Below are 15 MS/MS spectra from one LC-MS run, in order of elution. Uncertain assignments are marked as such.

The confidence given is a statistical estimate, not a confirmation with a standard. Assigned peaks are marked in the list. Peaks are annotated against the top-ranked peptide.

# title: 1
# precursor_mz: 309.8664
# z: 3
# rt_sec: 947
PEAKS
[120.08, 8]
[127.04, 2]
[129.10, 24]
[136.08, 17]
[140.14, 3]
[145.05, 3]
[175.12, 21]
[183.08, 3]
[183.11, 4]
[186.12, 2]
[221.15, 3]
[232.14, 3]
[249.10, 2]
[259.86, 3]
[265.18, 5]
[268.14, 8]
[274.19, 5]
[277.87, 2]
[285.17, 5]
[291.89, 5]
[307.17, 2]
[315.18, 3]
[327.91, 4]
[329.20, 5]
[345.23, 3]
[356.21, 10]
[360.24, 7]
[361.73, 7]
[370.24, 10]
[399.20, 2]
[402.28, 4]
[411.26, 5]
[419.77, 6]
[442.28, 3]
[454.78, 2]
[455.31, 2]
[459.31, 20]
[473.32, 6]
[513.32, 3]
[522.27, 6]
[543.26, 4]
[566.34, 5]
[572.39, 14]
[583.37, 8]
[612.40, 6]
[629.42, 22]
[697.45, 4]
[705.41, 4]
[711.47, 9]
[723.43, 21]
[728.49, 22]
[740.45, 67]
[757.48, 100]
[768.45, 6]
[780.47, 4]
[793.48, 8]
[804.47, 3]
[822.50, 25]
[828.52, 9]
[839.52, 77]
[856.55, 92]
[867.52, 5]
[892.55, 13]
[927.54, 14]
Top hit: no confident match
Measured neutral mass: 926.577 Da

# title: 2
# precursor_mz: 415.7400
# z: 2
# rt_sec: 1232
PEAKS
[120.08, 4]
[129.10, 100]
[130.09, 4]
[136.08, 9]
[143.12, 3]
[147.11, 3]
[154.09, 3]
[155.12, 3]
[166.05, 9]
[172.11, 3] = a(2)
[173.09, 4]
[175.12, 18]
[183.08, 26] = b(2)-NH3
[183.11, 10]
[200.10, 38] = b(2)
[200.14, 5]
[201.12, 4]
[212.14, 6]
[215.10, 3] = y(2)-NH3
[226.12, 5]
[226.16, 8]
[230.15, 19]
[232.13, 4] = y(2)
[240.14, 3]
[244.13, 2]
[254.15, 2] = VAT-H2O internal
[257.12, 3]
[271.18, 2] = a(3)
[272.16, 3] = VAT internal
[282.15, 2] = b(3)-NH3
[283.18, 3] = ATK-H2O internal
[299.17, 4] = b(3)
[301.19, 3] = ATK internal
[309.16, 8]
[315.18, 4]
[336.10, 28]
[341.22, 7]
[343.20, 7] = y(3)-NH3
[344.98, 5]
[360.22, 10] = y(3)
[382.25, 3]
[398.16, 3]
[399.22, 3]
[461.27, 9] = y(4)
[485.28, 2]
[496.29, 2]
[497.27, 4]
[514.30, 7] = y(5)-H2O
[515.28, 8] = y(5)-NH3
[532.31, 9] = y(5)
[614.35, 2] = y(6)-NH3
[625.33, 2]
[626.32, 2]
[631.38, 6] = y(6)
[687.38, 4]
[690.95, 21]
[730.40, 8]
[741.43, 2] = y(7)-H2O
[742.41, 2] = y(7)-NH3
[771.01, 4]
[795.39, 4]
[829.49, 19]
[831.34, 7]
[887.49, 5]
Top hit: AQVATKNV
Chance of being right: 0.95
Error: -0.4 ppm
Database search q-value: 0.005
Taxon: Homo sapiens
Measured neutral mass: 829.465 Da

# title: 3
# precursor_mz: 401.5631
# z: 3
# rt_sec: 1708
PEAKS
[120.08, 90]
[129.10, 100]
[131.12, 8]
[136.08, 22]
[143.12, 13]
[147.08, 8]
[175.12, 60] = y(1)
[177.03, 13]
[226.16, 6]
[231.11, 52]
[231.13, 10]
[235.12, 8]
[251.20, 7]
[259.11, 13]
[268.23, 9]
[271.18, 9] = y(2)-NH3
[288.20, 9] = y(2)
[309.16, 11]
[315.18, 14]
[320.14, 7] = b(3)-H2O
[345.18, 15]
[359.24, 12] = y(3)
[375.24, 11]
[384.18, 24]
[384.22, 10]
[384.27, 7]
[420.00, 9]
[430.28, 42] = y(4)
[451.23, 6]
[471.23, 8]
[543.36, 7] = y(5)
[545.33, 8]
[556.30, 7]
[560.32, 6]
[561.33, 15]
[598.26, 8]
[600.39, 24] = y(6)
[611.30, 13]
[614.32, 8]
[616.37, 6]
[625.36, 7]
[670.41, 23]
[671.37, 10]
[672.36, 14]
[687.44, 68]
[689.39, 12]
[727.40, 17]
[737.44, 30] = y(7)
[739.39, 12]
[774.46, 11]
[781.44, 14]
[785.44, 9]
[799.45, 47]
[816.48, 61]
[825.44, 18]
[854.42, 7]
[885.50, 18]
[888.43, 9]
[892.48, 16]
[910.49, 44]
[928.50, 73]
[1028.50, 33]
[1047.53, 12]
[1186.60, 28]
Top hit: EAHKHGLAALR
Chance of being right: 0.99
Error: -0.4 ppm
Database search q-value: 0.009
Taxon: Homo sapiens
Measured neutral mass: 1201.667 Da

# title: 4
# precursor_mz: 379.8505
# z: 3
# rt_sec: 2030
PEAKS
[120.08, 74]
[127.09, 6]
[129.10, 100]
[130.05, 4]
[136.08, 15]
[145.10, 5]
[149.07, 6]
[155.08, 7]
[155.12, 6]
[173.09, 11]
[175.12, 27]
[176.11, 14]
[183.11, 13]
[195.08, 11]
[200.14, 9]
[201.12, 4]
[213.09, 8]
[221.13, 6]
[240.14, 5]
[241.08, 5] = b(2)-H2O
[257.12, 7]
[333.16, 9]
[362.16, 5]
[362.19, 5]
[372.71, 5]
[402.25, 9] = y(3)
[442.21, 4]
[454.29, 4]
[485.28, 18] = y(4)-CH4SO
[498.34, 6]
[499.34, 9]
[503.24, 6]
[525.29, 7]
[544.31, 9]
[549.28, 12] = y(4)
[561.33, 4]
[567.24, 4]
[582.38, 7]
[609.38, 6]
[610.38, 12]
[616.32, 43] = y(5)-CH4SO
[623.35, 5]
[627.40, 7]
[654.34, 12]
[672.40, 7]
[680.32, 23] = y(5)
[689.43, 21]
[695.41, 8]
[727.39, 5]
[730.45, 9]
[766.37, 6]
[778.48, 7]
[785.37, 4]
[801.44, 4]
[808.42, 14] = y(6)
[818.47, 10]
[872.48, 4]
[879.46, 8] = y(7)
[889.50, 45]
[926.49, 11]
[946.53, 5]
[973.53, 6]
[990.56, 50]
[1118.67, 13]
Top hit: EEAKMM[Oxidation]NRL
Chance of being right: 0.90
Error: -1.9 ppm
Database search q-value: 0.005
Taxon: Homo sapiens
Measured neutral mass: 1136.530 Da

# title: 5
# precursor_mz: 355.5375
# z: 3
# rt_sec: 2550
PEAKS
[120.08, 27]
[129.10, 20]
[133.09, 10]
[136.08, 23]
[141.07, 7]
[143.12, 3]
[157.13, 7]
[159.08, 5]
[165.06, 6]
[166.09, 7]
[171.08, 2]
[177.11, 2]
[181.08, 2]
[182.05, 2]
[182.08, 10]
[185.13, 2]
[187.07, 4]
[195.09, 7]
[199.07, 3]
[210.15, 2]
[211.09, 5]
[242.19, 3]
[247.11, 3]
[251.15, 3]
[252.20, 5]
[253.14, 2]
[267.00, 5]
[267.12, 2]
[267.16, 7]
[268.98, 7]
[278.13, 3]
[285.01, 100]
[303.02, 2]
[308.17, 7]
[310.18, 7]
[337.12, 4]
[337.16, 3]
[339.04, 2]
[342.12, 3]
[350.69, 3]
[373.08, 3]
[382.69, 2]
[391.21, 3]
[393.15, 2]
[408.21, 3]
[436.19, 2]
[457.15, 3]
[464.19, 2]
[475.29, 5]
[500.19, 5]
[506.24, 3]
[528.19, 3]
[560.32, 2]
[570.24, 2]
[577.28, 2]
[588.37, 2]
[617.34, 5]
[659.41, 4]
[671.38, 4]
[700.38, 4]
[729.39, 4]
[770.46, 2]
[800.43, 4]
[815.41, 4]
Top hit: unknown
Measured neutral mass: 1063.591 Da

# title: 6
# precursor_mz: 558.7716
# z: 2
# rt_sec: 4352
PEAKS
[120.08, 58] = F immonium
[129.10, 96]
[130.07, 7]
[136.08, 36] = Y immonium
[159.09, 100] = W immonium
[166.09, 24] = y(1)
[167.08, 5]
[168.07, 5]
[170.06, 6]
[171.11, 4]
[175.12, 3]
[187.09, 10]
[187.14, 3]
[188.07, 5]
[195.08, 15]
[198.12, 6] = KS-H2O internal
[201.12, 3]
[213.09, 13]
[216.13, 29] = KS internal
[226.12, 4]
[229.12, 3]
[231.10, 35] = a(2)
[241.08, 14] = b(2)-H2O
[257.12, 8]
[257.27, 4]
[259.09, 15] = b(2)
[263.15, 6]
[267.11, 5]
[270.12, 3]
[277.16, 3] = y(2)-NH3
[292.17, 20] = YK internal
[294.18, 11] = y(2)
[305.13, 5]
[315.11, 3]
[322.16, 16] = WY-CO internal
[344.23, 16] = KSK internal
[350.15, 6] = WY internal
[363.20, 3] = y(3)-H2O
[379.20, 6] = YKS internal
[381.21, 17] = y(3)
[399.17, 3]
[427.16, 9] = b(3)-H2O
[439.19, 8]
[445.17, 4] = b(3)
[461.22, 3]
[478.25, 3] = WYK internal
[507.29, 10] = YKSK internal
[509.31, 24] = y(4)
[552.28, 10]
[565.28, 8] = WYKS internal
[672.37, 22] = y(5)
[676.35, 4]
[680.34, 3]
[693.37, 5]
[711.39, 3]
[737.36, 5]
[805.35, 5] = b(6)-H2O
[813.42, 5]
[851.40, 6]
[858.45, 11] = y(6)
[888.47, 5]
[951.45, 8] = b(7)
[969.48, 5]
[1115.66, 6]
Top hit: EEWYKSKF
Chance of being right: 0.95
Error: -0.1 ppm
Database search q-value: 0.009
Measured neutral mass: 1115.529 Da

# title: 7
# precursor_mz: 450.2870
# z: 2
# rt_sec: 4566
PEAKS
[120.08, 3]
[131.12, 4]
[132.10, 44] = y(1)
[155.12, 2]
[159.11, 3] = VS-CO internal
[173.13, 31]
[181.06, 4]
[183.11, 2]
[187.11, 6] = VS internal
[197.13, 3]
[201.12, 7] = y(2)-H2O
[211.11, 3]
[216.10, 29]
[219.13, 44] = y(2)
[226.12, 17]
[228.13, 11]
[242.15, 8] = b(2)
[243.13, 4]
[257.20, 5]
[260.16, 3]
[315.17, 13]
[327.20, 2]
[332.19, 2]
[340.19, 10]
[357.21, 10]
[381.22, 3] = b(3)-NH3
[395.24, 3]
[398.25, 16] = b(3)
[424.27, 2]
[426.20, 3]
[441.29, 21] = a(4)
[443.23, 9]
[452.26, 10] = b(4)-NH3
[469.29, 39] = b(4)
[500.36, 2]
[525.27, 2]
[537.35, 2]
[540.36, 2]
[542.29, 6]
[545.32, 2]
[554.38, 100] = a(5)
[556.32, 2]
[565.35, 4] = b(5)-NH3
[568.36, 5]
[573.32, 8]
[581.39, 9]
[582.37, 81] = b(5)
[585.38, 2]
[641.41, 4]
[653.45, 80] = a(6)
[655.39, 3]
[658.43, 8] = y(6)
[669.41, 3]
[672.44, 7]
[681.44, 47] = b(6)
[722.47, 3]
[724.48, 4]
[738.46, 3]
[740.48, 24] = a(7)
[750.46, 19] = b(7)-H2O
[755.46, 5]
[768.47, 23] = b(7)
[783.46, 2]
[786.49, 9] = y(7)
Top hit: LQRAIVSI
Chance of being right: 0.95
Error: -0.6 ppm
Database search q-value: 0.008
Taxon: Homo sapiens
Measured neutral mass: 898.559 Da

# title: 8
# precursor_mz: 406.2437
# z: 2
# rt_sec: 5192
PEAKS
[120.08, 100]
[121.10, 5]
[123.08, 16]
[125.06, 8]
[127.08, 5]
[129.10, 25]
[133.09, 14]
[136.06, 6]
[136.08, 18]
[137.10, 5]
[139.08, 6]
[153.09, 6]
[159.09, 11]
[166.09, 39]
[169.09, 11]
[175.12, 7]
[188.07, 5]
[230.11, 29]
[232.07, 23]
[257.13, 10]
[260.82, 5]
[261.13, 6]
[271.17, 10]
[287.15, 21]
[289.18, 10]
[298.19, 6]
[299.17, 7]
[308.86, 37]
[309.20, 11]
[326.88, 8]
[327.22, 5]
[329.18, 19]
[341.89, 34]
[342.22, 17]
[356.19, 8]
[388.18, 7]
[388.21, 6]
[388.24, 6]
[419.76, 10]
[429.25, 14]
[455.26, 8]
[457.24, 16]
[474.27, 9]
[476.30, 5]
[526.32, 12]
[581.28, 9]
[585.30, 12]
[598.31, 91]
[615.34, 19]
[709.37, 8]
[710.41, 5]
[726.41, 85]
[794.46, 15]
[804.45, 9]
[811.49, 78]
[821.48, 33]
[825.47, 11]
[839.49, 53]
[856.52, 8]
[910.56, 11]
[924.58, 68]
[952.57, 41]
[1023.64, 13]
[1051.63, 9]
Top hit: unknown
Measured neutral mass: 810.473 Da

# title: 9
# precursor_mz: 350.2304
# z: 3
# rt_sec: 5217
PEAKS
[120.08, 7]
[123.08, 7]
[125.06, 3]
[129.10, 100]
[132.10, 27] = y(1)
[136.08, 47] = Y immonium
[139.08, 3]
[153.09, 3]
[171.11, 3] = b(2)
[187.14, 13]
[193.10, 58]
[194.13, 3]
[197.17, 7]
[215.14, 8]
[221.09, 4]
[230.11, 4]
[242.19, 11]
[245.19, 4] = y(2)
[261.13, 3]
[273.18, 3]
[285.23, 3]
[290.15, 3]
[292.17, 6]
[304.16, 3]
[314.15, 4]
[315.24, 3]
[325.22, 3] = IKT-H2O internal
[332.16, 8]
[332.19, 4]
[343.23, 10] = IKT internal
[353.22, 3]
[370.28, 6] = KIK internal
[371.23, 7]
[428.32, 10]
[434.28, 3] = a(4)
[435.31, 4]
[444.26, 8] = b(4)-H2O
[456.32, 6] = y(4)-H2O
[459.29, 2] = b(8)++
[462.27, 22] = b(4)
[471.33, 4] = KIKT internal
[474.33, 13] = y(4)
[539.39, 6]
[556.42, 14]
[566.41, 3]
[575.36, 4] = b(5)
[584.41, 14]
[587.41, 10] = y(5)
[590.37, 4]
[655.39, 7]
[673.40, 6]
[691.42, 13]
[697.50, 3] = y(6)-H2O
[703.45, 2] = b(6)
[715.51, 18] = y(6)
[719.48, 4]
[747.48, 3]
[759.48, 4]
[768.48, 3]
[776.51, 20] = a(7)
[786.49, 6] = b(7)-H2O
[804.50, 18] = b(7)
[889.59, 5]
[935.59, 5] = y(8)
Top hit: IGYKIKTLI
Chance of being right: 0.99
Error: +0.1 ppm
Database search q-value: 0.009
Taxon: Homo sapiens
Measured neutral mass: 1047.669 Da

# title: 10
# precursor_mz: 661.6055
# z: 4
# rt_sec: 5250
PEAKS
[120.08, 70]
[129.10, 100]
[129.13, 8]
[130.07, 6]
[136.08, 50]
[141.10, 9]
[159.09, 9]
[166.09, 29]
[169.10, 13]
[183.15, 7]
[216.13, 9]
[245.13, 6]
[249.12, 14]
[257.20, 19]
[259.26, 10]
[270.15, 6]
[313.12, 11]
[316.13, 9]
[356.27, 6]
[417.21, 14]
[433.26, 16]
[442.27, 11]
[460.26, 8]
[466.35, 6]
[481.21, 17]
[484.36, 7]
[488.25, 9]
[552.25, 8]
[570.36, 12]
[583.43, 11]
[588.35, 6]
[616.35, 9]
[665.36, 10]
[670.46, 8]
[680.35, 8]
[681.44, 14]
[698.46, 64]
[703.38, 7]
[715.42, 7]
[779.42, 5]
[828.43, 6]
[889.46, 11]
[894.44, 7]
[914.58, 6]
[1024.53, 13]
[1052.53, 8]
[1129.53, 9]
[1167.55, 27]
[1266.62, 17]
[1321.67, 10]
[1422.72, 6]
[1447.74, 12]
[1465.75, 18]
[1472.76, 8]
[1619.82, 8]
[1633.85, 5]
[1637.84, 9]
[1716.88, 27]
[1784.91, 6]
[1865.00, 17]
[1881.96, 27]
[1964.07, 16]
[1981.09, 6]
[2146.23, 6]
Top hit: none found
Measured neutral mass: 2642.393 Da

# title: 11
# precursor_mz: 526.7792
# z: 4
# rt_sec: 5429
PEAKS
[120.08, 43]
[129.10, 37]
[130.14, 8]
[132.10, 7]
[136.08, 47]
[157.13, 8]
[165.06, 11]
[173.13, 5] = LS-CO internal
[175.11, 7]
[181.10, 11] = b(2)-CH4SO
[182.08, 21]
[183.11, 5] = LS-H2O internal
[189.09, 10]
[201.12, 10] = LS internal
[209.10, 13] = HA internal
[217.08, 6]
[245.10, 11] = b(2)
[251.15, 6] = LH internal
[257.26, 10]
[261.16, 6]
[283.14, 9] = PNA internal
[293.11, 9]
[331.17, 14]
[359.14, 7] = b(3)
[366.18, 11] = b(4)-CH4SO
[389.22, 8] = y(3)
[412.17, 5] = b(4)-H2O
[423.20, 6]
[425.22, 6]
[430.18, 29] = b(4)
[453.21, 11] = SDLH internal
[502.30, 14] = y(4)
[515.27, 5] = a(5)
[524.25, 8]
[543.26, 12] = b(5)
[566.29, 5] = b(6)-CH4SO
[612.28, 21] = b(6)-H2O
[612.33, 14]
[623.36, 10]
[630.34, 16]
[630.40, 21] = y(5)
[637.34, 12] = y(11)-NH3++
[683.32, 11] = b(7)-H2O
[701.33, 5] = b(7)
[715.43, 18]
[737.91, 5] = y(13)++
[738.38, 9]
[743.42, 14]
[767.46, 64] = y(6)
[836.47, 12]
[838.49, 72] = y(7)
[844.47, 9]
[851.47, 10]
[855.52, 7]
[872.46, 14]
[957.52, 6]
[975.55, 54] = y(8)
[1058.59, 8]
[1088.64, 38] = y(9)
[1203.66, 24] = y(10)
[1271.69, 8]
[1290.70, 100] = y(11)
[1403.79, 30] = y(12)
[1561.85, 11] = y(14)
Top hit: M[Oxidation]PNALSALSDLHAHKLRVD
Chance of being right: 0.99
Error: -0.9 ppm
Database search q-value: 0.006
Taxon: Homo sapiens
Measured neutral mass: 2103.088 Da

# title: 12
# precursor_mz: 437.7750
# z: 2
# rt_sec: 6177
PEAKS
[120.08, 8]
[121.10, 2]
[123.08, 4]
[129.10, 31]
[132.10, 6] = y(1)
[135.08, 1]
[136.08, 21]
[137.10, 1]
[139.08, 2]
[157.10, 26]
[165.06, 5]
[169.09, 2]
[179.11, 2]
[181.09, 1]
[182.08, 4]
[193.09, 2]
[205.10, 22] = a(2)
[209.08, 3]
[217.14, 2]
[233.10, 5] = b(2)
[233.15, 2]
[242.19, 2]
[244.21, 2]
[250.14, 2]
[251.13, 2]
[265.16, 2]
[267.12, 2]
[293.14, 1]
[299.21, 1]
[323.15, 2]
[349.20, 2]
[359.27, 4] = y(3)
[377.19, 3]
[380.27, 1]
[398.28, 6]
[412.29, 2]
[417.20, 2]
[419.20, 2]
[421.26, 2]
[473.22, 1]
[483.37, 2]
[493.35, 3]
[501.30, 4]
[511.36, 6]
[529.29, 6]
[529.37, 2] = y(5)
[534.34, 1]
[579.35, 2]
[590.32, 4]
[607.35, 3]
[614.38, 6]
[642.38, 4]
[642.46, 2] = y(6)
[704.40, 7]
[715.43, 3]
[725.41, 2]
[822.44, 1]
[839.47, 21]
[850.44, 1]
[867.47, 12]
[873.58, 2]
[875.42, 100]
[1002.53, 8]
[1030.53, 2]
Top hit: TMLGIKVI
Chance of being right: 0.50
Not ruled out: anything else [0.50]
Measured neutral mass: 873.535 Da

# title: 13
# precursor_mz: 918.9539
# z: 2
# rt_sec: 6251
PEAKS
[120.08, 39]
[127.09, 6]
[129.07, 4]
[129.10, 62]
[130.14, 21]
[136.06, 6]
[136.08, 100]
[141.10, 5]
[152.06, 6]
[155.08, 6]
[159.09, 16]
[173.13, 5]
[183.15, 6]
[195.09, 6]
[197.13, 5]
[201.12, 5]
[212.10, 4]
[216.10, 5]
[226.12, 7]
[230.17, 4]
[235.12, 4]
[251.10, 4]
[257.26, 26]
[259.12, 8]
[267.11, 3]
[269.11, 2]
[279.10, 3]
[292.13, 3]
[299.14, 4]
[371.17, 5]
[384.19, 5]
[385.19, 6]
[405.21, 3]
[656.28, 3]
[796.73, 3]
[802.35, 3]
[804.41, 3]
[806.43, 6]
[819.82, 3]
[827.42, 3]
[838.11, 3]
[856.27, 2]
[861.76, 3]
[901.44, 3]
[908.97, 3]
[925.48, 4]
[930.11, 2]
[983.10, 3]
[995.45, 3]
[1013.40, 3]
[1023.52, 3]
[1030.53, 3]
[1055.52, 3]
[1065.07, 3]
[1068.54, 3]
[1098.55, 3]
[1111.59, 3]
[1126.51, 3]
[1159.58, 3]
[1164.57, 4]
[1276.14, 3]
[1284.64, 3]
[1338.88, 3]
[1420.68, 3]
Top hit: unassigned
Measured neutral mass: 1835.893 Da

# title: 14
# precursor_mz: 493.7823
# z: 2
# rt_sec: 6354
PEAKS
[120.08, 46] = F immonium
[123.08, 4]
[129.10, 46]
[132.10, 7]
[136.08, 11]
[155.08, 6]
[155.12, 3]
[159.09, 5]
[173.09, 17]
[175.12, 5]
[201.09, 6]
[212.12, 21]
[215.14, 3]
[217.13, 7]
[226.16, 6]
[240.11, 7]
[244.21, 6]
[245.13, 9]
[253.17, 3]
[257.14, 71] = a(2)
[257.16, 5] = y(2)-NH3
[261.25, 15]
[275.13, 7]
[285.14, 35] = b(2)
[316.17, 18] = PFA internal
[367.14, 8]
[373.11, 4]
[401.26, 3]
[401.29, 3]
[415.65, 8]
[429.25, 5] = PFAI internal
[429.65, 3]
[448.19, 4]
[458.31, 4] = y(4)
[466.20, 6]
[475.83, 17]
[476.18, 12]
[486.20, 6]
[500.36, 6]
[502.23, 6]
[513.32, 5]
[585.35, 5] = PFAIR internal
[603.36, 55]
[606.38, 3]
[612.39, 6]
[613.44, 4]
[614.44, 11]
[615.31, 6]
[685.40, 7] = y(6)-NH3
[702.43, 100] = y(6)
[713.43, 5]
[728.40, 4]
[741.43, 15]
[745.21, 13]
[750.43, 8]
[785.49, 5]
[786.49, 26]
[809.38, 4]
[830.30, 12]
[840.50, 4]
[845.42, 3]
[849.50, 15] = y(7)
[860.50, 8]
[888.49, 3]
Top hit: HFPFAIRV
Chance of being right: 0.70
Not ruled out: anything else [0.30]
Measured neutral mass: 985.550 Da

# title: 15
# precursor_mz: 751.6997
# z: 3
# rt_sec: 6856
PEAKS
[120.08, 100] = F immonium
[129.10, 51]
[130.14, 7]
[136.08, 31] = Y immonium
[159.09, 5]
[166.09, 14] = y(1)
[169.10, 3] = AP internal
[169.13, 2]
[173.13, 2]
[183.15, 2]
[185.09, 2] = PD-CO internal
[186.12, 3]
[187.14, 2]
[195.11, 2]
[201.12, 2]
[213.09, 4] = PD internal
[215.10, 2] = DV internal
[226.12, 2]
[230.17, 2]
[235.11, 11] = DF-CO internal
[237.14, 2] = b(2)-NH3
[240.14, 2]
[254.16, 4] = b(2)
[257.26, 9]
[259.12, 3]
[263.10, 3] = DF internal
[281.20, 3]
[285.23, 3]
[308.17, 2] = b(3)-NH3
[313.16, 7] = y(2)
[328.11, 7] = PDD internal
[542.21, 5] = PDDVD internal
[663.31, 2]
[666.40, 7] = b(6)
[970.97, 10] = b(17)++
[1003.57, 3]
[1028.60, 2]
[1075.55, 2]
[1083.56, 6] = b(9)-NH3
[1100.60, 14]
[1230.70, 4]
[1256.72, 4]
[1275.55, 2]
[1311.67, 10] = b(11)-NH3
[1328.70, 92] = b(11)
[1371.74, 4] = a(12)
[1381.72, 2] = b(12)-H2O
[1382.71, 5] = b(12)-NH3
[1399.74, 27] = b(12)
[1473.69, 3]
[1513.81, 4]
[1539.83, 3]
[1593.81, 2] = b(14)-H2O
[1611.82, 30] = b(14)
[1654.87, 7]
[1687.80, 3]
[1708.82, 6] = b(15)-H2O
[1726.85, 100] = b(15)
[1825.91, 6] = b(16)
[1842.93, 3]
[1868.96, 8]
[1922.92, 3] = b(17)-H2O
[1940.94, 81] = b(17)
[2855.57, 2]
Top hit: PRAIVEYRDLDAPDDVDFF
Chance of being right: 0.95
Error: +1.0 ppm
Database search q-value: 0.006
Taxon: Homo sapiens
Measured neutral mass: 2252.077 Da

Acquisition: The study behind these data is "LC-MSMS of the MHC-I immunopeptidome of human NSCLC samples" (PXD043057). The sample material stems from Homo sapiens. Experimental condition: material: lung tumor tissue; clinical group: non-small cell lung carcinoma; extract: MHC class I immunoprecipitation (W6/32), eluted peptides. A protease was not used on the sample before the peptides were measured. Instrument = orbitrap.